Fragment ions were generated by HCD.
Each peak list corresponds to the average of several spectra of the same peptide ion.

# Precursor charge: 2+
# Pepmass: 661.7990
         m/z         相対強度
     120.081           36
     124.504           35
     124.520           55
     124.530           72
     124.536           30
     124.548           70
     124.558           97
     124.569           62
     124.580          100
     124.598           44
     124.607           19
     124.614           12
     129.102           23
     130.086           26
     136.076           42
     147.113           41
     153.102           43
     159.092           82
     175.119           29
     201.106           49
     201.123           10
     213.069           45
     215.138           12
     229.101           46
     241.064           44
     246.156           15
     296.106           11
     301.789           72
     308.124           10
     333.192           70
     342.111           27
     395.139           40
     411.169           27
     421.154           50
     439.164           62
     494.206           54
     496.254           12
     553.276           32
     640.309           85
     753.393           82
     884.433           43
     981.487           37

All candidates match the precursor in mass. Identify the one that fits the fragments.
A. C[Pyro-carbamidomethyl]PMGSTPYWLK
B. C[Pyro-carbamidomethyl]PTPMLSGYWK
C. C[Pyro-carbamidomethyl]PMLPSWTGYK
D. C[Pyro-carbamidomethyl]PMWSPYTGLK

Answer B: C[Pyro-carbamidomethyl]PTPMLSGYWK. The b and y ions that match come to 2 for A, 11 for B, 2 for C and 2 for D.

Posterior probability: 0.99
Ions assigned:
640.31  y5
753.39  y6
159.09  W immonium
333.19  y2
439.16  b4
494.21  internal SGYW
421.15  b4-H2O
201.11  internal PM-CO
229.10  internal PM
213.07  a2
241.06  b2
884.43  y7
136.08  Y immonium
147.11  y1
981.49  y8
553.28  y4
342.11  b3
411.17  a4
130.09  y1-NH3
129.10  y1-H2O
496.25  y3
201.12  internal LS
308.12  internal SGY